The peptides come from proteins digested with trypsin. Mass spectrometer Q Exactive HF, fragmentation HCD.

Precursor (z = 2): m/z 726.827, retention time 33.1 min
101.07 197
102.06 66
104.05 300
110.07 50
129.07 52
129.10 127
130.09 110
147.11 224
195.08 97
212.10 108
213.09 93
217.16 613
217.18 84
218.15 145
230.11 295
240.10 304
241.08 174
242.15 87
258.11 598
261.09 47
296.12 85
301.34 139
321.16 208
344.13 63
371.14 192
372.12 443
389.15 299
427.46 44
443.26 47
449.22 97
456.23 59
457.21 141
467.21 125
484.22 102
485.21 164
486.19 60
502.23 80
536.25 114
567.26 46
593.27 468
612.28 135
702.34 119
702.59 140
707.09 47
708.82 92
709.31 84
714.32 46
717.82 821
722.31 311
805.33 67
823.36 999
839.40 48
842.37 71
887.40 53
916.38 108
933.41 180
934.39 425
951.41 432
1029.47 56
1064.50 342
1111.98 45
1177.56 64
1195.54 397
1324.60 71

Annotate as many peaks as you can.
147.11 y1, 218.15 y2, 321.16 y3, 449.22 y4, 536.25 y5, 593.27 y6, 722.31 y7, 823.36 y8, 951.41 y9, 1064.50 y10, 1195.54 y11, 1324.60 y12, 258.11 b2, 389.15 b3, 502.23 b4, 129.10 y1-H2O, 130.09 y1-NH3, 933.41 y9-H2O, 934.39 y9-NH3, 467.21 y9-H2O++, 240.10 b2-H2O, 241.08 b2-NH3, 371.14 b3-H2O, 372.12 b3-NH3, 484.22 b4-H2O, 485.21 b4-NH3, 612.28 b5-H2O, 714.32 b6-NH3, 842.37 b7-H2O, 101.07 a1, 230.11 a2, 717.82 precursor-H2O++, 242.15 LQ internal, 261.09 EM internal, 102.06 imm(E), 104.05 imm(M)

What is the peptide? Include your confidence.
QEMLQTEGSQCAK
Match probability: 99%

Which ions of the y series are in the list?
y1, y2, y3, y4, y5, y6, y7, y8, y9, y10, y11 and y12.

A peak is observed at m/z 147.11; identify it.
The signal at m/z 147.11 corresponds to y1, namely the last residue (K), charge 1+.

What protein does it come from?
V-type proton ATPase subunit H (Atp6v1h, Q8BVE3), residues 63 to 75.